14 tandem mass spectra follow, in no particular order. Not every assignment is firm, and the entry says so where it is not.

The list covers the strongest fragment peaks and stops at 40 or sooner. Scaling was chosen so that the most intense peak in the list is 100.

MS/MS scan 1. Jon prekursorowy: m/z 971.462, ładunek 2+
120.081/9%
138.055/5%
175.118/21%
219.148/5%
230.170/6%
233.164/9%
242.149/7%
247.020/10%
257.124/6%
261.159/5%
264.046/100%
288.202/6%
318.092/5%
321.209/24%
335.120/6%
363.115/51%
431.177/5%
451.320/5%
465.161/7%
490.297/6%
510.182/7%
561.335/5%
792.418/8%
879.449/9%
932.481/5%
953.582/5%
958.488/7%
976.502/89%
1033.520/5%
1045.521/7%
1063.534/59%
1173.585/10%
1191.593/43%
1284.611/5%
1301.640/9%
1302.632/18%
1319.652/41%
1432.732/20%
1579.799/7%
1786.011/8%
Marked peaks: 175.118 -> y1 +R; 288.202 -> y2 +L; 490.297 -> y4 +TT; 561.335 -> y5 +A; 792.418 -> y8 +GSS; 879.449 -> y9 +S; 976.502 -> y10 +P; 1063.534 -> y11 +S; 1191.593 -> y12 +Q; 1319.652 -> y13 +Q; 1432.732 -> y14 +L; 1579.799 -> y15 +F; 264.046 -> b2 +C[+45.9877]N; 363.115 -> b3 +V; 510.182 -> b4 +F; 958.488 -> y10-H2O; 1045.521 -> y11-H2O; 1173.585 -> y12-H2O; 1301.640 -> y13-H2O; 1302.632 -> y13-NH3; 247.020 -> b2-NH3; 335.120 -> a3; 233.164 -> int. FL-CO; 242.149 -> int. LQ; 257.124 -> int. QQ; 261.159 -> int. FL; 120.081 -> immonium F
Rank 1: C[+45.9877]NVFLQQSPSGSSATTLR, very likely

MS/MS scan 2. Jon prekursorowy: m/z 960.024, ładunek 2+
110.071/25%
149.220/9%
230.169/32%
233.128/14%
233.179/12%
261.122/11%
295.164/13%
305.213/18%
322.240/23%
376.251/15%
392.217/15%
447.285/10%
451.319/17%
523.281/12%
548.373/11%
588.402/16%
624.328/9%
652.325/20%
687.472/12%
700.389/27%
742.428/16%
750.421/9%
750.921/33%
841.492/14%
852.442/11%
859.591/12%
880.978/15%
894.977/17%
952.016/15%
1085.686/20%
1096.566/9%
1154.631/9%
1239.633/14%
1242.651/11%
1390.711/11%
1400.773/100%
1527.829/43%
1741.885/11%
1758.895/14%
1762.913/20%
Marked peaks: 295.164 -> y2 +YL; 392.217 -> y3 +P; 1154.631 -> y7; 523.281 -> b1 +[TMTpro]-W[Dioxidation]; 652.325 -> b2 +E; 852.442 -> b4 +LS; 700.389 -> b6++ +K[TMTpro]D; 1527.829 -> b7 +Q; 624.328 -> a2; 305.213 -> tag ion
Rank 1: [TMTpro]-W[Dioxidation]ELSK[TMTpro]DQPYL, very likely

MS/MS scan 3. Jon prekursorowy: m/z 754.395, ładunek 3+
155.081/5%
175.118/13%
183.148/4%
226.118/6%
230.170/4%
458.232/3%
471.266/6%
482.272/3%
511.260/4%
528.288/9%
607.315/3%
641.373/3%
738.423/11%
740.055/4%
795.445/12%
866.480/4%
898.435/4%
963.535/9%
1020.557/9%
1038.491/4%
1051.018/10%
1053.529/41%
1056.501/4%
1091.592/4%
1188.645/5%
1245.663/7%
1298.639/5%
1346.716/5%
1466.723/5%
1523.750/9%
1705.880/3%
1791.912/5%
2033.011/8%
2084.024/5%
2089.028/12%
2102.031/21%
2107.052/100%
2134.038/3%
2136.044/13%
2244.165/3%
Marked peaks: 175.118 -> y1 +R; 471.266 -> y5; 528.288 -> y6 +G; 641.373 -> y7 +I; 738.423 -> y8 +P; 795.445 -> y9 +G; 866.480 -> y10 +A; 963.535 -> y11 +P; 482.272 -> y11++; 1020.557 -> y12 +G; 1091.592 -> y13 +A; 1188.645 -> y14 +P; 1245.663 -> y15 +G; 1346.716 -> y16 +T; 458.232 -> b6++; 1298.639 -> b11; 1466.723 -> b13 +PA; 1523.750 -> b14 +G; 511.260 -> y6-NH3; 898.435 -> b6-NH3; 1056.501 -> b8-NH3; 226.118 -> int. GPA
Rank 1: [TMTpro]-NGD[Dehydrated]RGETGPAGPAGPIGPAGAR, toss-up; alternatively [TMTpro]-NGDRGE[Dehydrated]TGPAGPAGPIGPAGAR, long shot
The peaks do not settle the modification site.

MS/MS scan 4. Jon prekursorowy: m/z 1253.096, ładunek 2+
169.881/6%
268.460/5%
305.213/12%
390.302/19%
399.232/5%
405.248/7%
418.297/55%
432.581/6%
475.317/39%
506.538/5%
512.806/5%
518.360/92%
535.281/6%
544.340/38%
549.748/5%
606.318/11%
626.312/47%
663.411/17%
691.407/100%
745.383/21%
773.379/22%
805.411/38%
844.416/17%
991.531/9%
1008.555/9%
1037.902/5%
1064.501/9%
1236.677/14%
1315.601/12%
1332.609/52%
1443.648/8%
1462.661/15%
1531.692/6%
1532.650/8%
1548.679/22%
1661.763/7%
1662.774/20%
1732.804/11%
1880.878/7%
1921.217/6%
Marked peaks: 535.281 -> y5; 606.318 -> y6 +A; 805.411 -> y9 +AGA; 1064.501 -> y12 +GSD; 1332.609 -> y15 +PGN; 1548.679 -> y17 +SE; 1661.763 -> y18 +L; 1732.804 -> y19 +A; 418.297 -> b1 +[+304.2071]-I; 475.317 -> b2 +G; 626.312 -> b3 +C[+47.9847]; 773.379 -> b4 +F; 844.416 -> b5 +A; 1443.648 -> y16-H2O; 390.302 -> a1; 745.383 -> a4; 305.213 -> tag ion
Rank 1: [+304.2071]-IGC[+47.9847]FALSEPGNGSDAGAASTTAR, toss-up

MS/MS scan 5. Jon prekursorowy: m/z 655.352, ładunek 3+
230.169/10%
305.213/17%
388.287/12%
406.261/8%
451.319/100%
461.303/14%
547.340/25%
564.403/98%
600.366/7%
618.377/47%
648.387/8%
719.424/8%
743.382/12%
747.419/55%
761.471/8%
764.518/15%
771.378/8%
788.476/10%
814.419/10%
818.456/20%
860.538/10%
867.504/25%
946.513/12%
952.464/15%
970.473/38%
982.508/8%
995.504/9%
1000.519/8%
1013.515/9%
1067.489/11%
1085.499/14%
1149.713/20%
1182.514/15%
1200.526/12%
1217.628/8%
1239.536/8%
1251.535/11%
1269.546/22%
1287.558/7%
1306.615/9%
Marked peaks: 451.319 -> y1 +K[TMTpro]; 564.403 -> y2 +L; 764.518 -> y4 +SI; 1217.628 -> y8; 547.340 -> b2 +[TMTpro]-EL; 618.377 -> b3 +A; 747.419 -> b4 +E; 818.456 -> b5 +A; 946.513 -> b6 +Q; 1085.499 -> b7 +D[Cation:Al]; 1200.526 -> b8 +D; 1287.558 -> b9 +S; 1000.519 -> y6-H2O; 600.366 -> b3-H2O; 1067.489 -> b7-H2O; 1182.514 -> b8-H2O; 1269.546 -> b9-H2O; 406.261 -> a1; 719.424 -> a4; 305.213 -> tag ion
Rank 1: [TMTpro]-ELAEAQDDSILK[TMTpro] plus an aluminium ion in place of three protons (+23.958 Da), site not determined, very likely

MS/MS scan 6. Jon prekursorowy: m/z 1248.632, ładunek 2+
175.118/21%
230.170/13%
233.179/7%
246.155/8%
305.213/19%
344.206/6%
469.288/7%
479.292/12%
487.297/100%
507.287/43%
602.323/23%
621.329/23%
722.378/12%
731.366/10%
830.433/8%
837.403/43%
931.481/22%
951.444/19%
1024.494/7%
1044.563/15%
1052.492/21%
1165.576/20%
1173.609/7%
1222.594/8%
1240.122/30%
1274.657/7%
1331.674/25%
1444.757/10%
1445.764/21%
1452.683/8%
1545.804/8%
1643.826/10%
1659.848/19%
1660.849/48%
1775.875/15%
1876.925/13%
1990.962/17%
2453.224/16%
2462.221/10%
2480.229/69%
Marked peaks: 175.118 -> y1 +R; 246.155 -> y2 +A; 487.297 -> y4 +QL; 602.323 -> y5 +D; 731.366 -> y6 +E; 830.433 -> y7 +V; 931.481 -> y8 +T; 1044.563 -> y9 +I; 1173.609 -> y10 +E; 1274.657 -> y11 +T; 1331.674 -> y12 +G; 1444.757 -> y13 +L; 1545.804 -> y14 +T; 1659.848 -> y15 +N; 507.287 -> b1 +[TMTpro]-W[Oxidation]; 621.329 -> b2 +N; 722.378 -> b3 +T; 837.403 -> b4 +D; 951.444 -> b5 +N; 1052.492 -> b6 +T; 1165.576 -> b7 +L; 1222.594 -> b8 +G; 1452.683 -> b10 +TE; 469.288 -> y4-H2O; 1876.925 -> b14-H2O; 479.292 -> a1; 1024.494 -> a6; 1240.122 -> prec-NH3++; 305.213 -> tag ion
Rank 1: [TMTpro]-W[Oxidation]NTDNTLGTEITVEDQLAR, very likely

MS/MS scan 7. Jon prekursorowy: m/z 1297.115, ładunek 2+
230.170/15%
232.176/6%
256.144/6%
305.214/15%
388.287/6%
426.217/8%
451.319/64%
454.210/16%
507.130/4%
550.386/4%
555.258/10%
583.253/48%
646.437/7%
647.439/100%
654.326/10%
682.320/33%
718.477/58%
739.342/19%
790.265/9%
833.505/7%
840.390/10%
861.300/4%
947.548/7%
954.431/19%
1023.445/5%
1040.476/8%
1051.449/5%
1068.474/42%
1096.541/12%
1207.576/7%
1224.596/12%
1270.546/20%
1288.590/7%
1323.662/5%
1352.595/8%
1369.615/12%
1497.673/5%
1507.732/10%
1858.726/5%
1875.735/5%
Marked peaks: 451.319 -> y1 +K[+304.2071]; 550.386 -> y2 +V; 647.439 -> y3 +P; 718.477 -> y4 +A; 833.505 -> y5 +D; 947.548 -> y6 +N; 1096.541 -> y7 +C[+45.9877]; 1224.596 -> y8 +Q; 1323.662 -> y9 +V; 454.210 -> b1 +[+304.2071]-C[+45.9877]; 583.253 -> b2 +E; 682.320 -> b3 +V; 739.342 -> b4 +G; 840.390 -> b5 +T; 954.431 -> b6 +N; 1068.474 -> b7 +N; 1270.546 -> b8 +W[+15.9949]; 1369.615 -> b9 +V; 1497.673 -> b10 +Q; 1875.735 -> b13 +C[+45.9877]ND; 1207.576 -> y8-NH3; 1507.732 -> y10-H2O; 1051.449 -> b7-NH3; 1352.595 -> b9-NH3; 1858.726 -> b13-NH3; 426.217 -> a1; 555.258 -> a2; 654.326 -> a3; 1040.476 -> a7; 1288.590 -> prec-NH3++; 507.130 -> int. QC[+45.9877]ND; 305.214 -> tag ion
Rank 1: [+304.2071]-C[+45.9877]EVGTNNW[+15.9949]VQC[+45.9877]NDAPVK[+304.2071], toss-up

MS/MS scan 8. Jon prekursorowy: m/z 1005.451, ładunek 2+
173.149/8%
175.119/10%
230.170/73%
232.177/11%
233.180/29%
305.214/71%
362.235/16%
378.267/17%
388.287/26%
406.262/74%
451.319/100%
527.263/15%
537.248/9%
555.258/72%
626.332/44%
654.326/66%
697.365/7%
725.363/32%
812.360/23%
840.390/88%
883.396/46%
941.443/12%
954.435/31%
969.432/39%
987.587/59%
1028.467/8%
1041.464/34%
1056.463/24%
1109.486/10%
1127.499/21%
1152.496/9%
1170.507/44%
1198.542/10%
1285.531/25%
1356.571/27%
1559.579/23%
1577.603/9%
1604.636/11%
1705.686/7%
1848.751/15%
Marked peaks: 451.319 -> y1 +K[+304.2071]; 812.360 -> y4 +N[-17.0265]C[+45.9877]D; 883.396 -> y5 +A; 954.435 -> y6 +A; 1041.464 -> y7 +S; 1170.507 -> y8 +E; 1285.531 -> y9 +D; 1356.571 -> y10 +A; 1604.636 -> y12 +C[+45.9877]V; 406.262 -> b1 +[+304.2071]-T; 555.258 -> b2 +C[+45.9877]; 654.326 -> b3 +V; 725.363 -> b4 +A; 840.390 -> b5 +D; 969.432 -> b6 +E; 1056.463 -> b7 +S; 1127.499 -> b8 +A; 1198.542 -> b9 +A; 1559.579 -> b12 +N[-17.0265]C[+45.9877]D; 1152.496 -> y8-H2O; 537.248 -> b2-H2O; 1109.486 -> b8-H2O; 378.267 -> a1; 527.263 -> a2; 626.332 -> a3; 697.365 -> a4; 941.443 -> a6; 1028.467 -> a7; 305.214 -> tag ion
Rank 1: [+304.2071]-TC[+45.9877]VADESAAN[-17.0265]C[+45.9877]DK[+304.2071], toss-up

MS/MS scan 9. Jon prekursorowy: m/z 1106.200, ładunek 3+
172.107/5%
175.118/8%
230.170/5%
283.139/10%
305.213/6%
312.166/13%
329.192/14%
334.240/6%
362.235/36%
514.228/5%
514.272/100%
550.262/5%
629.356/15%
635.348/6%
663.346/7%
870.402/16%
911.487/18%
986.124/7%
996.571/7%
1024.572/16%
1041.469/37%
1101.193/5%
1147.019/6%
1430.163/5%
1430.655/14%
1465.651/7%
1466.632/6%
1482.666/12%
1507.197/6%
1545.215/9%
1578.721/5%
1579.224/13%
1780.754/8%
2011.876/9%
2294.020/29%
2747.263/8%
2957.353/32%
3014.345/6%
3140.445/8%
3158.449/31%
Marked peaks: 175.118 -> y1 +R; 329.192 -> y3 +PG; 514.272 -> y5 +GQ; 870.402 -> y9; 1041.469 -> y11 +GN; 1482.666 -> y15; 1147.019 -> y24++; 362.235 -> b1 +[TMTpro]-G; 629.356 -> b4 +PP[Oxidation]G; 911.487 -> b7 +PQG; 1024.572 -> b8 +L; 312.166 -> y3-NH3; 334.240 -> a1; 996.571 -> a8; 283.139 -> int. GPQ; 550.262 -> int. PP[Oxidation]GPQG; 305.213 -> tag ion
Rank 1: [TMTpro]-GPP[Oxidation]GPQGLP[Oxidation]GQPGTAGEP[Oxidation]GRDGNPGSDGQPGR, long shot; alternatively [TMTpro]-GPP[Oxidation]GPQGLPGQP[Oxidation]GTAGEP[Oxidation]GRDGNPGSDGQPGR, long shot
The peaks do not settle the modification site.

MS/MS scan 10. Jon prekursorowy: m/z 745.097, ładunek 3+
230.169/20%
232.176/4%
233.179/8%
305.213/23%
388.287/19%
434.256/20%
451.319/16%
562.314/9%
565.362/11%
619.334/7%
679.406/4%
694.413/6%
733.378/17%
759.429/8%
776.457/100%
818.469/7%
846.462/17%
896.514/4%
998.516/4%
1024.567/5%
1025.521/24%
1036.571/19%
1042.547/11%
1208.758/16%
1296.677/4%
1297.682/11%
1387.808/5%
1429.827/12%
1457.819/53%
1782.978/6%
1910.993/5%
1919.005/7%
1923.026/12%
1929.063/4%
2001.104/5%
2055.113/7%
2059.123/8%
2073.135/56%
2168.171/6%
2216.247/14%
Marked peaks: no assignments
Rank 1: not identified

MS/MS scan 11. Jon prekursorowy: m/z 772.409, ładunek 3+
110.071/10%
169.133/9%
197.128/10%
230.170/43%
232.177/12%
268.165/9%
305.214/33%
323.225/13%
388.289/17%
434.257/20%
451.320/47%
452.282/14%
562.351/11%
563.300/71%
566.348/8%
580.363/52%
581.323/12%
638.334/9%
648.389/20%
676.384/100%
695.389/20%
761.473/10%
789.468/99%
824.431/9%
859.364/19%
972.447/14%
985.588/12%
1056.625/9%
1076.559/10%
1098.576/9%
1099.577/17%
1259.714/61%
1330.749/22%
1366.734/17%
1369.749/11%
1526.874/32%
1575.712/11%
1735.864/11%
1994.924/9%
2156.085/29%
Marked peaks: 451.320 -> y1 +K[+304.2071]; 580.363 -> y2 +E; 695.389 -> y3 +N[+0.9840]; 824.431 -> y4 +E; 452.282 -> b1 +[+304.2071]-F; 581.323 -> b2 +E; 859.364 -> b4 +C[+45.9877]E; 972.447 -> b5 +I; 1735.864 -> b9; 562.351 -> y2-H2O; 305.214 -> tag ion
Rank 1: [+304.2071]-FEC[+45.9877]EISK[+304.2071]EN[+0.9840]EK[+304.2071], very likely

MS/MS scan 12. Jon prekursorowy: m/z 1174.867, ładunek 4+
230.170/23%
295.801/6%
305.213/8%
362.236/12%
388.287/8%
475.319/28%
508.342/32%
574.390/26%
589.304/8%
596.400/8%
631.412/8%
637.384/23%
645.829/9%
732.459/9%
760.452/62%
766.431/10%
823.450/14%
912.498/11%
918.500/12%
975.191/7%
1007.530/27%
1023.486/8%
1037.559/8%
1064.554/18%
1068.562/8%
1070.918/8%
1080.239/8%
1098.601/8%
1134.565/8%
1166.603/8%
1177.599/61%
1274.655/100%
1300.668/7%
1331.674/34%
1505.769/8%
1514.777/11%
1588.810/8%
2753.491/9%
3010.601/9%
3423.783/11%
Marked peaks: no assignments
Rank 1: not identified

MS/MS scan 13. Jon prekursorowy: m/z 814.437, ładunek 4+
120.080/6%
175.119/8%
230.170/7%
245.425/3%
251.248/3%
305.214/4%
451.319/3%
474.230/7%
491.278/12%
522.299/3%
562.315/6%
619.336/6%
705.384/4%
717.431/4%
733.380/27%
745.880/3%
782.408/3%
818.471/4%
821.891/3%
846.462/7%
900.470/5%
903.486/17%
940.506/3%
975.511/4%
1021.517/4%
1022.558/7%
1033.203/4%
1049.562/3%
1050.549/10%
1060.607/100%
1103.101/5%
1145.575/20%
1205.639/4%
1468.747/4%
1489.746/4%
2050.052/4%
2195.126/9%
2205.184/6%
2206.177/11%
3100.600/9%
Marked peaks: 175.119 -> y1 +R; 474.230 -> y4 +P[Oxidation]GE; 1060.607 -> y7 +PGK[TMTpro]; 1489.746 -> y12; 2205.184 -> y16; 1103.101 -> y16++; 491.278 -> b2 +[TMTpro]-GE; 562.315 -> b3 +A; 619.336 -> b4 +G; 733.380 -> b5 +N; 846.462 -> b6 +I; 903.486 -> b7 +G; 1050.549 -> b8 +F; 2195.126 -> b17; 522.299 -> y7-NH3++; 705.384 -> a5; 818.471 -> a6; 1022.558 -> a8; 120.080 -> immonium F; 305.214 -> tag ion; 2206.177 -> y16 M+1
Rank 1: [TMTpro]-GEAGNIGFP[Oxidation]GP[Oxidation]K[TMTpro]GP[Oxidation]SGDPGK[TMTpro]P[Oxidation]GER, long shot

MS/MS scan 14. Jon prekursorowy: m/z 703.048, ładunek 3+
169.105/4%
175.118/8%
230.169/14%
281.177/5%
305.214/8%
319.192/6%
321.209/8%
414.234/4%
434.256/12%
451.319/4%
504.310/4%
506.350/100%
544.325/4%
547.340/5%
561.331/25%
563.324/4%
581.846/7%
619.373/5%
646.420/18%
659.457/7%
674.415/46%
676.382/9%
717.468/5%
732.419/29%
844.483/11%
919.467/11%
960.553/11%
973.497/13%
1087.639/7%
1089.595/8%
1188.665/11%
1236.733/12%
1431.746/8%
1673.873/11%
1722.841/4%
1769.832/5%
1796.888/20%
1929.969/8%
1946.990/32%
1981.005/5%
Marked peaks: 175.118 -> y1 +R; 960.553 -> y5; 1089.595 -> y6 +E; 1188.665 -> y7 +V; 1431.746 -> y9 +NE; 1673.873 -> y11 +LE; 434.256 -> b1 +[TMTpro]-E; 547.340 -> b2 +L; 676.382 -> b3 +E; 919.467 -> b5 +NE; 717.468 -> y3-H2O; 305.214 -> tag ion
Rank 1: [TMTpro]-ELENEVENE[Dehydrated]QK[TMTpro]R, likely

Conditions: Organism: Mus musculus. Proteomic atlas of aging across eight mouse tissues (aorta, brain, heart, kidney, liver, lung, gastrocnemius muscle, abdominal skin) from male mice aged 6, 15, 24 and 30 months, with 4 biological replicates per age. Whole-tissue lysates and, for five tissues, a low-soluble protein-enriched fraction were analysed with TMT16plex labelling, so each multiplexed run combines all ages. The proteins had been digested by trypsin. Analysis was carried out on Orbitrap Fusion Lumos.